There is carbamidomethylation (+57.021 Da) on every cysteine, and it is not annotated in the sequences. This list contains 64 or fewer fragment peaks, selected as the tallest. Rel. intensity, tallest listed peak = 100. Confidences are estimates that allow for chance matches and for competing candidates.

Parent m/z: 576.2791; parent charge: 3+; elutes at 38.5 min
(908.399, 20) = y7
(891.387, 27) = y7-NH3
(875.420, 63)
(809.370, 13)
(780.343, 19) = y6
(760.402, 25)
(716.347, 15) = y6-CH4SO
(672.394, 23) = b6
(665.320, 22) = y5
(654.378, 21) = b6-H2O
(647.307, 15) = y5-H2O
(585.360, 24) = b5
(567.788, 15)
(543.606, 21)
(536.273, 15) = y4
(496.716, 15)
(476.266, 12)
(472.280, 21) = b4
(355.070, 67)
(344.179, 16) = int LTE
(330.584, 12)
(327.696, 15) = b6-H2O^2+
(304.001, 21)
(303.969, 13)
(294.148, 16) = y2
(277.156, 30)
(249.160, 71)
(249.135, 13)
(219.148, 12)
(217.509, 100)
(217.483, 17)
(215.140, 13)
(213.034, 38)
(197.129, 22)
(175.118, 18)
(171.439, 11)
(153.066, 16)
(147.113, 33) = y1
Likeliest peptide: KLTELSM(+15.99)QDEELM(+15.99)K, 0.99
Mods: oxidation on M7 and oxidation on M13; Chemical formula: C71H123N17O28S2; Calculated mass: 1725.8165 Da; Explained intensity: 32%; Bonds covered: 9 of 13; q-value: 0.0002; Protein: Mitochondrial import inner membrane translocase subunit Tim10 (TIMM10, Q2NKR1); Neutral mass: 1725.815 Da

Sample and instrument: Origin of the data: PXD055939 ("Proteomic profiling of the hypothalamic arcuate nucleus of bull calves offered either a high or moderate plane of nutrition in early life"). The sample is from Bos taurus. Experimental condition: material: hypothalamic arcuate nucleus. Digestion of the proteins employed trypsin. The mass spectrometer used was Q Exactive HF, with HCD as the fragmentation method.